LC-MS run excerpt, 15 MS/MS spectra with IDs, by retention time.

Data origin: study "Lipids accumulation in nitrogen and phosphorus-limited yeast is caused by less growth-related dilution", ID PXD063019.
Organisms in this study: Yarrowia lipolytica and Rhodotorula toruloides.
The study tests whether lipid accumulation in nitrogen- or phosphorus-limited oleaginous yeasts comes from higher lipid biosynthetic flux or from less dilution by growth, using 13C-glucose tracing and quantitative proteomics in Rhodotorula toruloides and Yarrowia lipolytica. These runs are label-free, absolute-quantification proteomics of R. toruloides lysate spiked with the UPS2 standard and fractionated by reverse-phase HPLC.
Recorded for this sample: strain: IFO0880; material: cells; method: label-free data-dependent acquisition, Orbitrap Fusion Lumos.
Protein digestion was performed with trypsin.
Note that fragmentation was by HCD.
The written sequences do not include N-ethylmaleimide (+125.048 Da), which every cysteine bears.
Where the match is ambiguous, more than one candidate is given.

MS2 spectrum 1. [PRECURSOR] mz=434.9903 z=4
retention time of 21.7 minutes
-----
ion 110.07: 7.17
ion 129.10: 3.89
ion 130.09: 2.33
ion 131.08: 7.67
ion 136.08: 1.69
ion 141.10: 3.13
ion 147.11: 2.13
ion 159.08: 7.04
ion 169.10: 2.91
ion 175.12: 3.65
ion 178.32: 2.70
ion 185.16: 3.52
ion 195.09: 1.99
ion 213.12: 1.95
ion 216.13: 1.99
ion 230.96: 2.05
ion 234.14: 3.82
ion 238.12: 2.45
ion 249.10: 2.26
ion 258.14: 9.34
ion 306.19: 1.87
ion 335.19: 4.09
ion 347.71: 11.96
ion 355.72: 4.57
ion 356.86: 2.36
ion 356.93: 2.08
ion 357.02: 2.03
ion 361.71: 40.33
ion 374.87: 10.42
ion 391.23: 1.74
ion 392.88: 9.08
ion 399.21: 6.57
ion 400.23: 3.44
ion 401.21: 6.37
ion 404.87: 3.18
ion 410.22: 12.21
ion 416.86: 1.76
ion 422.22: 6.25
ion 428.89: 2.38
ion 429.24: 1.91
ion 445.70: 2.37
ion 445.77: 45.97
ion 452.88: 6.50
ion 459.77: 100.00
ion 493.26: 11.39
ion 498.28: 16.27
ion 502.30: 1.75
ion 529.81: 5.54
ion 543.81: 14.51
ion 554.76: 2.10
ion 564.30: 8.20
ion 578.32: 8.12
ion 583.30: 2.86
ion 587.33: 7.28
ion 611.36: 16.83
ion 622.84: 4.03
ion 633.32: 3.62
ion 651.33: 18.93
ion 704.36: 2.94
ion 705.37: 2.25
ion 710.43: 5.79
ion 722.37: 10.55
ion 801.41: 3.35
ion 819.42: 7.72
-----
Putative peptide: RGPRPSAPVPASAASTSK
Certainty: 0.99
What each peak is: 129.10 y1-H2O | 130.09 y1-NH3 | 131.08 internal SA-CO | 141.10 internal AP-CO | 147.11 y1 | 159.08 internal SA | 169.10 internal AP | 216.13 y2-H2O | 234.14 y2 | 335.19 y3 | 361.71 b7²⁺ | 401.21 y9-H2O²⁺ | 422.22 y4 | 459.77 b9²⁺ | 493.26 y5 | 543.81 b11²⁺ | 564.30 y6 | 578.32 b12-H2O²⁺ | 587.33 b12²⁺ | 622.84 b13²⁺ | 633.32 y7-H2O | 651.33 y7 | 704.36 y8-H2O | 705.37 b7-NH3 | 722.37 y8 | 801.41 y9-H2O | 819.42 y9

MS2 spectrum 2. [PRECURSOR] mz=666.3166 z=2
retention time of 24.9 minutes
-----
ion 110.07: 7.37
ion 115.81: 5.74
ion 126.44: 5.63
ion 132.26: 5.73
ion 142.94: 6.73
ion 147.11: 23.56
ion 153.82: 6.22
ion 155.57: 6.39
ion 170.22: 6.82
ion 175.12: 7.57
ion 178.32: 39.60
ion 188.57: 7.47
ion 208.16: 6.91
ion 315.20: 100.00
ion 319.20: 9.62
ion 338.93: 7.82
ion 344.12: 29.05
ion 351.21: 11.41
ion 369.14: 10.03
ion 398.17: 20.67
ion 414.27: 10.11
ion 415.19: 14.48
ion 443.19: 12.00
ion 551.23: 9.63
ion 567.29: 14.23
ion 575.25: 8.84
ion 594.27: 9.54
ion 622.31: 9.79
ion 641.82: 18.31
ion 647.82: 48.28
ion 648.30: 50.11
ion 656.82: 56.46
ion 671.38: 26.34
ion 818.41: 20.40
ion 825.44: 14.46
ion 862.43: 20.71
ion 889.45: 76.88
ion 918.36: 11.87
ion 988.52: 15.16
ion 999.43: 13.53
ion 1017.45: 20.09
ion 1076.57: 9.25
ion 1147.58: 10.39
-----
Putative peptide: GGNDVAM(ox)GEAVPAK
Certainty: 0.99
What each peak is: 147.11 y1 | 315.20 y3 | 344.12 b4 | 414.27 y4 | 415.19 a5 | 443.19 b5 | 671.38 y7 | 818.41 y8 | 825.44 y9-CH4SO | 889.45 y9 | 918.36 b10 | 988.52 y10 | 999.43 b11-H2O | 1017.45 b11

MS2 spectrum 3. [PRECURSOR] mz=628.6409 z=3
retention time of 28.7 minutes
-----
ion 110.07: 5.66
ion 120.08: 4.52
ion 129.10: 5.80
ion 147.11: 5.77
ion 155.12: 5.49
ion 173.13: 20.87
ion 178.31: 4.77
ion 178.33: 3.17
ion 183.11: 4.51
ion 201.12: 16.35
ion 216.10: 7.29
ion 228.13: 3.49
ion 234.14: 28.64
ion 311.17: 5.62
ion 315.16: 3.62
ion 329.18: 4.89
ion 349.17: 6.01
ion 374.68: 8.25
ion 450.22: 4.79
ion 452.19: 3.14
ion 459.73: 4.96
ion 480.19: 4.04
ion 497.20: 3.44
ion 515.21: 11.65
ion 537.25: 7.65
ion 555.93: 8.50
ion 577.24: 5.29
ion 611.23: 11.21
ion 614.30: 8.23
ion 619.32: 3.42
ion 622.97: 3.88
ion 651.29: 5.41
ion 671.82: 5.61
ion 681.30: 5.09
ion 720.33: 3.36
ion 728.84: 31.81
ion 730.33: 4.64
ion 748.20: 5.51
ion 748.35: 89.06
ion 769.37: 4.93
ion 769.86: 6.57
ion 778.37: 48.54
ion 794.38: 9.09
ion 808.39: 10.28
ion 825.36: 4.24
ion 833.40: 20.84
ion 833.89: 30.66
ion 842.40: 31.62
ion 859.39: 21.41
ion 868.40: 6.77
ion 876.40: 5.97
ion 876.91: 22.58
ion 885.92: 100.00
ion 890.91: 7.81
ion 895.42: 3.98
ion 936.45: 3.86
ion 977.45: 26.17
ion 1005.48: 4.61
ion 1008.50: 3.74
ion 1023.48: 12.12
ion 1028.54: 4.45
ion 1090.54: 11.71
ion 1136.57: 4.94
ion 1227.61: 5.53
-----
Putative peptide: LSQVNDHLTQPNSTDSK
Certainty: 0.99
What each peak is: 110.07 immonium H | 129.10 y1-H2O | 147.11 y1 | 173.13 a2 | 183.11 b2-H2O | 201.12 b2 | 216.10 internal SQ | 228.13 internal QV | 234.14 y2 | 311.17 b3-H2O | 329.18 b3 | 349.17 y3 | 374.68 y7²⁺ | 450.22 y4 | 515.21 internal PNSTD | 537.25 y5 | 614.30 y11²⁺ | 622.97 p-NH3³⁺ | 651.29 y6 | 671.82 y12²⁺ | 720.33 y13-NH3²⁺ | 728.84 y13²⁺ | 730.33 y7-H2O | 748.35 y7 | 769.37 y14-H2O²⁺ | 769.86 y14-NH3²⁺ | 778.37 y14²⁺ | 794.38 b7 | 833.40 y15-H2O²⁺ | 833.89 y15-NH3²⁺ | 842.40 y15²⁺ | 859.39 y8-NH3 | 876.40 y8 | 876.91 y16-H2O²⁺ | 885.92 y16²⁺ | 977.45 y9 | 1008.50 b9 | 1090.54 y10 | 1136.57 b10 | 1227.61 y11

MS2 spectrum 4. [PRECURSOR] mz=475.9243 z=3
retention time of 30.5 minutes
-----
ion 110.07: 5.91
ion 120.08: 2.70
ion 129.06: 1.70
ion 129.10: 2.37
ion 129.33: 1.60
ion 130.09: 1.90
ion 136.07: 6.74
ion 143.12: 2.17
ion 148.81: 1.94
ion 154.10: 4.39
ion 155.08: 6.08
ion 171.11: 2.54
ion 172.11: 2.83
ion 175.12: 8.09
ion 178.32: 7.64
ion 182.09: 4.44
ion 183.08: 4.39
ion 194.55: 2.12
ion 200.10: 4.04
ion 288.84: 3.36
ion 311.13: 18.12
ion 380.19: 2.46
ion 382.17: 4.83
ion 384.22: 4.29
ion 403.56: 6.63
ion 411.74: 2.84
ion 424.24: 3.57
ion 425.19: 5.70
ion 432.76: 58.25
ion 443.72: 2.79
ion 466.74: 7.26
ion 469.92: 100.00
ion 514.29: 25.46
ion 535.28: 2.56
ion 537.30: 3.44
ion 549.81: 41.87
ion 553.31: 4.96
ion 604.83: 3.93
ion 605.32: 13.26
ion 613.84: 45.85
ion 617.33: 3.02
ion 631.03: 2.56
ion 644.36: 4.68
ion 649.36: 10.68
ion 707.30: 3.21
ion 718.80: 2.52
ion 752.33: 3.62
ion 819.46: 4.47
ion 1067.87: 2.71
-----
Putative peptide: QAQAYPPRPLER
Certainty: 0.99
What each peak is: 136.07 immonium Y | 172.11 a2 | 175.12 y1 | 182.09 b2-H2O | 183.08 b2-NH3 | 200.10 b2 | 311.13 b3-NH3 | 382.17 b4-NH3 | 384.22 y6²⁺ | 424.24 y7-NH3²⁺ | 432.76 y7²⁺ | 469.92 p-H2O³⁺ | 514.29 y4 | 549.81 y9²⁺ | 604.83 y10-H2O²⁺ | 605.32 y10-NH3²⁺ | 613.84 y10²⁺ | 617.33 b11-H2O²⁺ | 649.36 y11²⁺

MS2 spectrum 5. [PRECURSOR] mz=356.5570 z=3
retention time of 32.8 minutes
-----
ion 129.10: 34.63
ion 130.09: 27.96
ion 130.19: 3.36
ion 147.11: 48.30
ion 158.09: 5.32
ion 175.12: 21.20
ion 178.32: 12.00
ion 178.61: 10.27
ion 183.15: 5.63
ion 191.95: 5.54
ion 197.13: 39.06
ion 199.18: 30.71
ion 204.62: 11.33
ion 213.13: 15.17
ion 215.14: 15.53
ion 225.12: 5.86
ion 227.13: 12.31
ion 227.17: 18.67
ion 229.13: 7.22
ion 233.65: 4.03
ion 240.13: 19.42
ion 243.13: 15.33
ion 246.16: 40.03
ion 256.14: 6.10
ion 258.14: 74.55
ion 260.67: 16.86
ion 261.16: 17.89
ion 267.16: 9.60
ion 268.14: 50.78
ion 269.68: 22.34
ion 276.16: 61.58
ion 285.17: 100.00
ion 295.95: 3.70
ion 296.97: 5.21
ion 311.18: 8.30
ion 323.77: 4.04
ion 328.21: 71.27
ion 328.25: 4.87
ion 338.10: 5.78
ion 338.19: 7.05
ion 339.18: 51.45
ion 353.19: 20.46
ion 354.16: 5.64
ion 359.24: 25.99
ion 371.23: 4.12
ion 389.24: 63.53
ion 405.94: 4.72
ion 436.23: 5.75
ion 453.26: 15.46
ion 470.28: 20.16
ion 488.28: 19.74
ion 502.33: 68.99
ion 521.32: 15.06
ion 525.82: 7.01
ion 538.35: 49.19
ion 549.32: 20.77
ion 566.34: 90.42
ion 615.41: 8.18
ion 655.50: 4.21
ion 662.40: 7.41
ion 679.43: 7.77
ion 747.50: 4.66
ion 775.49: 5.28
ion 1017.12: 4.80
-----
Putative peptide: QRAPIIIEK
Certainty: 0.99
What each peak is: 129.10 y1-H2O | 130.09 y1-NH3 | 147.11 y1 | 178.61 b3²⁺ | 199.18 internal II-CO | 215.14 internal IE-CO | 227.13 b4²⁺ | 227.17 internal II | 243.13 internal IE | 258.14 y2-H2O | 267.16 b2-H2O | 268.14 b2-NH3 | 276.16 y2 | 285.17 b2 | 328.21 a3 | 338.19 b3-H2O | 339.18 b3-NH3 | 371.23 y3-H2O | 389.24 y3 | 436.23 b4-NH3 | 453.26 b4 | 502.33 y4 | 538.35 a5 | 549.32 b5-NH3 | 566.34 b5 | 615.41 y5 | 662.40 b6-NH3 | 679.43 b6 | 775.49 b7-NH3

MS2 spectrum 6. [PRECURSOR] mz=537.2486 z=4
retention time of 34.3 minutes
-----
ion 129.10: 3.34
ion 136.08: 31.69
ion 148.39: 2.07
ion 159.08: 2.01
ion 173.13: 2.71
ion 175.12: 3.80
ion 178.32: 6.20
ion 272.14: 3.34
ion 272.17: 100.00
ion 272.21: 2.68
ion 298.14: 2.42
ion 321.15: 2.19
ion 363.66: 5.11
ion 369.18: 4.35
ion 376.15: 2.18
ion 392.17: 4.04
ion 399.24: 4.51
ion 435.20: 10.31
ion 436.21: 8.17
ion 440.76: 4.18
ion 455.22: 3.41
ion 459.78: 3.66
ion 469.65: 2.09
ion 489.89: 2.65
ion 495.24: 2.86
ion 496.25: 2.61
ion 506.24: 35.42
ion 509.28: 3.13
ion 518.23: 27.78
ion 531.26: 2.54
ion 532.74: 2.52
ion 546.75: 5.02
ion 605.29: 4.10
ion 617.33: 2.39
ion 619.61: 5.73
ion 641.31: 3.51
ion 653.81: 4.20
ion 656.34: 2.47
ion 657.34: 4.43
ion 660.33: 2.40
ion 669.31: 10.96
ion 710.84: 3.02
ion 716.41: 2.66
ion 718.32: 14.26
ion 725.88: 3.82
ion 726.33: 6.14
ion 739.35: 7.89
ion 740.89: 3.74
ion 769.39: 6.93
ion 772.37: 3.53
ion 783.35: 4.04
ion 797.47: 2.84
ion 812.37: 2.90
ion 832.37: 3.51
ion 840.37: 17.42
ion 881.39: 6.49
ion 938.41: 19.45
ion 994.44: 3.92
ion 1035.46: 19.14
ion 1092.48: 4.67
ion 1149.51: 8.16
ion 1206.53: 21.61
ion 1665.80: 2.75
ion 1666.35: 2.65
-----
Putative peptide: RYDAYGGGPGYGERPYDPR
Certainty: 0.99
What each peak is: 136.08 immonium Y | 175.12 y1 | 272.17 y2 | 363.66 b6²⁺ | 376.15 internal PYD | 392.17 b7²⁺ | 435.20 b3 | 436.21 y11³⁺ | 455.22 y12³⁺ | 495.24 y8²⁺ | 506.24 b4 | 532.74 p-H2O⁴⁺ | 605.29 y10²⁺ | 641.31 a5 | 653.81 y11²⁺ | 669.31 b5 | 710.84 y13²⁺ | 726.33 b6 | 739.35 y14²⁺ | 783.35 b7 | 812.37 y15-NH3²⁺ | 840.37 b8 | 994.44 b10

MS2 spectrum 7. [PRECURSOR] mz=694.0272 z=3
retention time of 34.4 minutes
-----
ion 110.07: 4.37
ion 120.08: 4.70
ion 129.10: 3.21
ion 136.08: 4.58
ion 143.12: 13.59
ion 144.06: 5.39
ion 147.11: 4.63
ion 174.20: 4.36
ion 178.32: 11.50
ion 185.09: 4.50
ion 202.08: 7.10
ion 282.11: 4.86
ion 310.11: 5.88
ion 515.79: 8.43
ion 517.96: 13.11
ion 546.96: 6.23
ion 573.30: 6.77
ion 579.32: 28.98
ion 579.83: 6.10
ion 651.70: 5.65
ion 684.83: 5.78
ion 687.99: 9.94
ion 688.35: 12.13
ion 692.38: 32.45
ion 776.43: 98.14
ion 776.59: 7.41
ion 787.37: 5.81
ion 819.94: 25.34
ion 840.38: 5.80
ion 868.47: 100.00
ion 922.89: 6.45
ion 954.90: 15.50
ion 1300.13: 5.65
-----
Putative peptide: (ac)-TSNPSPAPQQPASRPHLPR
Certainty: 0.90
What each peak is: 110.07 immonium H | 144.06 b1 | 185.09 internal PS | 202.08 internal SN | 515.79 y9²⁺ | 579.32 y16³⁺ | 579.83 y10²⁺ | 688.35 p-NH3³⁺ | 692.38 y12²⁺ | 776.43 y14²⁺ | 819.94 y15²⁺ | 868.47 y16²⁺

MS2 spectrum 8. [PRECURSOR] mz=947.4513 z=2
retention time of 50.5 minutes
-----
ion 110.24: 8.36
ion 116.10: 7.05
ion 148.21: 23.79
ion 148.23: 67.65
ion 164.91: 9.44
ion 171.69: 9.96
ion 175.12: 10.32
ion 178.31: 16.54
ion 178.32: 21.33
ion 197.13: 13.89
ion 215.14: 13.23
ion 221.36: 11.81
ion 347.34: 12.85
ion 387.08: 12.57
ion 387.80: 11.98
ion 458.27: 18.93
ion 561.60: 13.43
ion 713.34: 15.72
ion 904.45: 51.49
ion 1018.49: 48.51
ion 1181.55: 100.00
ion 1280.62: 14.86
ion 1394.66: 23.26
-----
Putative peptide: ELEQNVYNGPYESPVR
Certainty: 0.90
What each peak is: 175.12 y1 | 197.13 internal PV | 215.14 a2 | 458.27 y4 | 713.34 b6 | 904.45 y8 | 1018.49 y9 | 1181.55 y10 | 1280.62 y11 | 1394.66 y12

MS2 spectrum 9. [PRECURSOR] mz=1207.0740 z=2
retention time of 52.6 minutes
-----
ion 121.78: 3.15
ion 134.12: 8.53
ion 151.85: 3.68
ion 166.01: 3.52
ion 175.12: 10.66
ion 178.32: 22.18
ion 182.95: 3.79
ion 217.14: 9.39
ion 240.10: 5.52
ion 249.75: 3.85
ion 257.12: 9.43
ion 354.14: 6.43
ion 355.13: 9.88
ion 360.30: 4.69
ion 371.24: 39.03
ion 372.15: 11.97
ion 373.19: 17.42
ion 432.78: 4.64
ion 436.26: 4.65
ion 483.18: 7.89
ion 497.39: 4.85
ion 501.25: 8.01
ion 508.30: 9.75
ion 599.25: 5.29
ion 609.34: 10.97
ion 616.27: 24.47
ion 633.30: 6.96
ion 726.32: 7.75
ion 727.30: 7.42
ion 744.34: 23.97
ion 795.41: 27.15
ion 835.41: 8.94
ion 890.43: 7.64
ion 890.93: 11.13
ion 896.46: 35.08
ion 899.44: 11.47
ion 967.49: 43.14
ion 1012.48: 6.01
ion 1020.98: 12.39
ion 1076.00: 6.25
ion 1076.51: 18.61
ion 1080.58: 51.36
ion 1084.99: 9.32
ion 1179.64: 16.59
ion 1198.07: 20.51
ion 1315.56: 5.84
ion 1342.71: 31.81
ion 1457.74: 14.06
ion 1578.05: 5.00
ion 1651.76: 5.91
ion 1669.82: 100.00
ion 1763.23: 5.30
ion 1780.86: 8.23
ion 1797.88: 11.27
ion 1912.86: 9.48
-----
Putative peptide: MLQQDQPDDYVLATGETHPVR
Certainty: 0.99
What each peak is: 175.12 y1 | 217.14 a2 | 257.12 internal QQ | 371.24 y3 | 372.15 internal QQD | 373.19 b3 | 501.25 b4 | 508.30 y4 | 599.25 b5-NH3 | 609.34 y5 | 616.27 b5 | 726.32 b6-H2O | 727.30 b6-NH3 | 744.34 b6 | 795.41 y7 | 835.41 y15²⁺ | 890.43 y16-H2O²⁺ | 890.93 y16-NH3²⁺ | 896.46 y8 | 899.44 y16²⁺ | 967.49 y9 | 1012.48 y18-NH3²⁺ | 1020.98 y18²⁺ | 1076.00 y19-H2O²⁺ | 1076.51 y19-NH3²⁺ | 1080.58 y10 | 1179.64 y11 | 1198.07 p-H2O²⁺ | 1315.56 b11-H2O | 1342.71 y12 | 1457.74 y13 | 1669.82 y15 | 1780.86 y16-NH3 | 1797.88 y16

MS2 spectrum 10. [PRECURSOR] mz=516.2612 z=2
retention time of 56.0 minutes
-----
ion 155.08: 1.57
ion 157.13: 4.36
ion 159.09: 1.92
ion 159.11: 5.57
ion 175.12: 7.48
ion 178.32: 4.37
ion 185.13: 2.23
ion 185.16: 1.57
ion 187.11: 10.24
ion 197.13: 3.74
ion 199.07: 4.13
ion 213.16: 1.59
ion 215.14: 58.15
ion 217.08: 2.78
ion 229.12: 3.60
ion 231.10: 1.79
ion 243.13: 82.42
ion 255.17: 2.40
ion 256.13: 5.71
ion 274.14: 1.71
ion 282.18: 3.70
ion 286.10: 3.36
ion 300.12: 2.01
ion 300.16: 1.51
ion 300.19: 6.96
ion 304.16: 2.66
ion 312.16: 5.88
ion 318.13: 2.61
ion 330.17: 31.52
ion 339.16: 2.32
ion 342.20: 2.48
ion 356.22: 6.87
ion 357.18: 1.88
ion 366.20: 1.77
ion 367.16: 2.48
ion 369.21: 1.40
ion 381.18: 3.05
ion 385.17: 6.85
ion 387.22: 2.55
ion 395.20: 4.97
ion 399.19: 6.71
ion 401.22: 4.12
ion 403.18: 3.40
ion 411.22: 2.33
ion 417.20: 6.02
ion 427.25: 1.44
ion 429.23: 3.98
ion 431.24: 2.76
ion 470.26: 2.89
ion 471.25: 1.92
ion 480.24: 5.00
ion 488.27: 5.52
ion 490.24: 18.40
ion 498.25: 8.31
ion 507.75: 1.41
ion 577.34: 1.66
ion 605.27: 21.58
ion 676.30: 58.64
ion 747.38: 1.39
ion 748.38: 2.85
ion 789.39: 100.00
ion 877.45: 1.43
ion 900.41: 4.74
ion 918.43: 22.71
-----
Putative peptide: LEIADWER
Certainty: 0.99
What each peak is: 157.13 internal IA-CO | 159.09 immonium W | 175.12 y1 | 185.13 internal IA | 215.14 a2 | 243.13 b2 | 300.16 internal IAD | 304.16 y2 | 356.22 b3 | 395.20 y6²⁺ | 427.25 b4 | 490.24 y3 | 507.75 p-NH3²⁺ | 605.27 y4 | 676.30 y5 | 789.39 y6 | 900.41 y7-H2O | 918.43 y7

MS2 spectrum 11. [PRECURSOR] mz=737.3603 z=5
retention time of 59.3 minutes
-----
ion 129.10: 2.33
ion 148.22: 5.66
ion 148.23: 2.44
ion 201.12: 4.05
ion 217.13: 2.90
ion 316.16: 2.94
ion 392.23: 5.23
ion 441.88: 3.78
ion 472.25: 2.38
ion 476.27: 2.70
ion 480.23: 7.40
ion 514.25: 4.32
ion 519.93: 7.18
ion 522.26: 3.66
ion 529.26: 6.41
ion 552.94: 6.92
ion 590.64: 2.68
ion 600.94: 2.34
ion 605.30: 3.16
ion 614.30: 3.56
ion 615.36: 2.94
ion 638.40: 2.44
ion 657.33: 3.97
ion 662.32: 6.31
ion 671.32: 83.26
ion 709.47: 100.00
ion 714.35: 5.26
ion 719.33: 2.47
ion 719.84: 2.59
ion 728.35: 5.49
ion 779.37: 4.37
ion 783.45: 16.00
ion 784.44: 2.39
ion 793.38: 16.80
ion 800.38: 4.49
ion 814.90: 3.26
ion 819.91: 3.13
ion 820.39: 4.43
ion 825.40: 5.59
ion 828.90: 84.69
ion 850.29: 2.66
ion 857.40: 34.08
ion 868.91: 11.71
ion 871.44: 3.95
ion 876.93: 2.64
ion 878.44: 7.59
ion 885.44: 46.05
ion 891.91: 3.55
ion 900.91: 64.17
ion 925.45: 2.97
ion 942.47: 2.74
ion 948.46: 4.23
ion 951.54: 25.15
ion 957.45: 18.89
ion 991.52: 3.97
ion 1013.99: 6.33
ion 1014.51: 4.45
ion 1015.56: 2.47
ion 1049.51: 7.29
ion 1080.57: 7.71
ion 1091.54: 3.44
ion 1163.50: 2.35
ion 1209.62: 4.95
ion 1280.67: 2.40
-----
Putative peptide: KQEESRPSTPSNPFALLSGGGDM(ox)AEEPAPASQRPK
Certainty: 0.99
What each peak is: 129.10 y1-H2O | 201.12 internal LS | 316.16 internal PFA | 392.23 y7²⁺ | 476.27 y9²⁺ | 480.23 b13³⁺ | 522.26 b9²⁺ | 529.26 b14³⁺ | 552.94 b15³⁺ | 590.64 b16³⁺ | 600.94 y18³⁺ | 605.30 b11-H2O²⁺ | 614.30 b11²⁺ | 615.36 y5 | 657.33 b18³⁺ | 662.32 b12-H2O²⁺ | 671.32 b12²⁺ | 714.35 y13²⁺ | 719.84 b13²⁺ | 783.45 y7 | 793.38 b14²⁺ | 800.38 y15²⁺ | 819.91 b15-H2O²⁺ | 820.39 b15-NH3²⁺ | 825.40 b24³⁺ | 828.90 b15²⁺ | 857.40 y17²⁺ | 868.91 y18-CH4SO²⁺ | 876.93 b16-NH3²⁺ | 885.44 b16²⁺ | 891.91 y18-H2O²⁺ | 900.91 y18²⁺ | 942.47 b8 | 948.46 y19-H2O²⁺ | 951.54 y9 | 957.45 y19²⁺ | 1049.51 y21²⁺ | 1080.57 y10 | 1209.62 y11 | 1280.67 y12

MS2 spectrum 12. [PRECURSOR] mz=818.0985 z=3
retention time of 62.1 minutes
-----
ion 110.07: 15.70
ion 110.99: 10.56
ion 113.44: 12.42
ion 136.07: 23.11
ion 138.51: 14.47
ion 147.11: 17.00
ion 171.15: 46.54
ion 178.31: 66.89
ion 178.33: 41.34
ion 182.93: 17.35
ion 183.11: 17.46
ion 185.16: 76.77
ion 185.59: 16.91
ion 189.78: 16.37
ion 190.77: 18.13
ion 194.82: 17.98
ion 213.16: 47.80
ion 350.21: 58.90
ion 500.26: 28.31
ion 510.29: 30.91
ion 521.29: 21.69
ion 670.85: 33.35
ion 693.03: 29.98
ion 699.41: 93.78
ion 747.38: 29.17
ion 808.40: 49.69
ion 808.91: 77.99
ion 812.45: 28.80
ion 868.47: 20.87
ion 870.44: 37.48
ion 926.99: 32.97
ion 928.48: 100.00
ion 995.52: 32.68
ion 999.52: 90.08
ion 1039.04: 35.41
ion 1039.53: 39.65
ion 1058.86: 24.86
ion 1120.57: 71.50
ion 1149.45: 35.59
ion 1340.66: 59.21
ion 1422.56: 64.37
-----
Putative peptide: IVYSHLVNVEEGLAGGDPIRGEK
Certainty: 0.90
What each peak is: 110.07 immonium H | 136.07 immonium Y | 147.11 y1 | 185.16 a2 | 213.16 b2 | 350.21 y6²⁺ | 500.26 y10²⁺ | 670.85 b12²⁺ | 693.03 y20³⁺ | 699.41 y6 | 747.38 y21³⁺ | 870.44 y17²⁺ | 926.99 y18²⁺ | 928.48 y9 | 995.52 y19²⁺ | 999.52 y10 | 1039.04 y20²⁺ | 1120.57 y21²⁺ | 1340.66 b12

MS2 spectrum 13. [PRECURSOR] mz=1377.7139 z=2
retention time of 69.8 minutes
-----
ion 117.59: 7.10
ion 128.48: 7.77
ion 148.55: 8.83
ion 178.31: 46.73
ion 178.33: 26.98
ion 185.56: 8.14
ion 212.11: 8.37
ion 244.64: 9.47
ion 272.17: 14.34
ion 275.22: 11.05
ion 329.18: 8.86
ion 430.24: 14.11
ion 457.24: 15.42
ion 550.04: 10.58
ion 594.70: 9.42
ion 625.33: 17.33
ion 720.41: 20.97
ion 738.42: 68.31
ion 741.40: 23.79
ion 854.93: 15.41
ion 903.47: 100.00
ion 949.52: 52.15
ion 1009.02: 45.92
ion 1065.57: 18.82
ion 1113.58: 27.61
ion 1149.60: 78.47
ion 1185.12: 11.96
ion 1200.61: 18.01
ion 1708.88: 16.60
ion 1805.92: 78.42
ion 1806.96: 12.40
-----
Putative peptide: VASQAPALPNPPPQSVSPFGAPVDSAPR
Certainty: 0.90
What each peak is: 212.11 internal PN | 272.17 y2 | 430.24 y4 | 457.24 b5 | 625.33 b7 | 720.41 b8-H2O | 738.42 b8 | 741.40 y7 | 854.93 y17²⁺ | 903.47 y18²⁺ | 949.52 b10 | 1009.02 y20²⁺ | 1065.57 y21²⁺ | 1113.58 y11 | 1149.60 y23²⁺ | 1185.12 y24²⁺ | 1200.61 y12 | 1708.88 y17 | 1805.92 y18

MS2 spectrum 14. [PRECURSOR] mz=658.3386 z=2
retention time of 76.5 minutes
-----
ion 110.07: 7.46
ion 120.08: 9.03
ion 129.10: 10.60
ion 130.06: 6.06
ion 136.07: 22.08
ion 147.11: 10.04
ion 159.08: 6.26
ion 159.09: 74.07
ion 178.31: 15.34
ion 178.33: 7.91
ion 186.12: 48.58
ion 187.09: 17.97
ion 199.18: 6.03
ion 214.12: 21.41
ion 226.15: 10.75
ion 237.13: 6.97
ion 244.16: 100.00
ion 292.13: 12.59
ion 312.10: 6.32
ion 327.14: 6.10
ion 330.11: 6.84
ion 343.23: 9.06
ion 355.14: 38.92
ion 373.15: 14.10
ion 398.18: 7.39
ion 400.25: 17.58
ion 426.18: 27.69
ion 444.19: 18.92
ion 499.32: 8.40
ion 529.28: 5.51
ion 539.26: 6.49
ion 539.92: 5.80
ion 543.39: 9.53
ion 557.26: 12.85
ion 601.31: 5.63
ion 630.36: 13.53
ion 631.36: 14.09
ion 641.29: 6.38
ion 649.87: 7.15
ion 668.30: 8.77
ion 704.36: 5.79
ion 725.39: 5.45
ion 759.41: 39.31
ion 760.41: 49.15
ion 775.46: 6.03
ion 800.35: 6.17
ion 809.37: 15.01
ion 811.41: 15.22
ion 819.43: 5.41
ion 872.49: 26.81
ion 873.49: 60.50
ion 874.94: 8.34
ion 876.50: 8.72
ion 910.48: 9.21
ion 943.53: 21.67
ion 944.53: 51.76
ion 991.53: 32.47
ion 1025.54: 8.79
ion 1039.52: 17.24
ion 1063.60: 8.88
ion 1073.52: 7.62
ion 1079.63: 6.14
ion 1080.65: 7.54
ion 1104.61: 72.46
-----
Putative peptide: EGWALEMVGVPK
Certainty: 0.99
What each peak is: 129.10 y1-H2O | 147.11 y1 | 159.08 a2 | 159.09 immonium W | 226.15 y2-H2O | 244.16 y2 | 343.23 y3 | 355.14 b3-H2O | 373.15 b3 | 400.25 y4 | 426.18 b4-H2O | 444.19 b4 | 499.32 y5 | 539.26 b5-H2O | 630.36 y6 | 668.30 b6-H2O | 759.41 y7 | 872.49 y8 | 943.53 y9

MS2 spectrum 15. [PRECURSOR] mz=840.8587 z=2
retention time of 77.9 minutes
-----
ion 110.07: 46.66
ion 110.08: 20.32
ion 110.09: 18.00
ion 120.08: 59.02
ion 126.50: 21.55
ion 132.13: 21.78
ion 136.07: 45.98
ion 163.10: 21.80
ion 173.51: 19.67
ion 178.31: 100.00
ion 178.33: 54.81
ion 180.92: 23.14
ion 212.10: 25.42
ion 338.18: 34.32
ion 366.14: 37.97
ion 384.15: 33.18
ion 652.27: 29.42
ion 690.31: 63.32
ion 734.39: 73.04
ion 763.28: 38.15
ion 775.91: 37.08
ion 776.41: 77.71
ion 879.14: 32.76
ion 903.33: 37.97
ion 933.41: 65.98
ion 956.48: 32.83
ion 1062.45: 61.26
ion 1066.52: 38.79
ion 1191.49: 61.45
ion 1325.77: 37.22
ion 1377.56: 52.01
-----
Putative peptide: VGFGEEEGWWCTR
Certainty: 0.90
What each peak is: 120.08 immonium F | 690.31 y4 | 933.41 y6 | 1062.45 y7 | 1191.49 y8 | 1377.56 y10